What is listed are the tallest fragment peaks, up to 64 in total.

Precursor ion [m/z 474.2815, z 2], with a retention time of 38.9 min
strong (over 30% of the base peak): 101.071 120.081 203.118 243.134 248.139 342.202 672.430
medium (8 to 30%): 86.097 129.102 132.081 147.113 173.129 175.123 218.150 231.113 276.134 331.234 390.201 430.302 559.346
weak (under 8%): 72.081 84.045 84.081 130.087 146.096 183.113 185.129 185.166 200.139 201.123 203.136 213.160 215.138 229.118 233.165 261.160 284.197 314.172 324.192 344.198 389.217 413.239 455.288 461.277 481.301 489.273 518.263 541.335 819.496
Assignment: (cam)-AFLEVLAK
Confidence: good, 90%
Runners-up: n/a
PTMs: carbamidomethylation on the N-terminus | Share of listed intensity explained: 86% | Bonds covered: 7 of 7 | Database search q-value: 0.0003 | Protein: Collagen alpha-1(XII) chain (Col12a1, Q60847) | Organism: Mus musculus | Neutral mass: 946.548 Da
Peak annotations:
72.081	imm(V)
84.045	imm(E-18)
84.081	imm(K-17)
86.097	imm(L/I)
101.071	a1
120.081	imm(F)
129.102	y1-18
130.087	y1-17
147.113	y1
185.129	internal LA
185.166	internal VL-28
200.139	y2-18
201.123	y2-17
213.160	internal VL
215.138	internal LE-28
218.150	y2
229.118	internal EV
233.165	internal FL-28
243.134	internal LE
248.139	a2
261.160	internal FL
276.134	b2
284.197	internal VLA
324.192	internal LEV-18
331.234	y3
342.202	internal LEV
389.217	b3
390.201	internal FLE
413.239	internal EVLA
430.302	y4
455.288	internal LEVL
489.273	internal FLEV
518.263	b4
541.335	y5-18
559.346	y5
672.430	y6
819.496	y7

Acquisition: Species of origin: Mus musculus. The study asks whether intra-articular senolytic treatment (UBX0101, a p53/MDM2 interaction inhibitor) changes oxidative post-translational modifications (advanced glycation and lipoxidation end products) and protein abundance in knee joint cartilage of young and aged mice with surgically induced osteoarthritis. Young (10 week) and aged (19 month) male mice received anterior cruciate ligament transection and then vehicle or UBX0101 injections, and cartilage proteins were analysed by label-free proteomics. Sample details: strain: C57BL/6; material: knee joint cartilage; health: osteoarthritis (anterior cruciate ligament transection). The proteins underwent trypsin digestion. Note that the instrument was Q Exactive HF.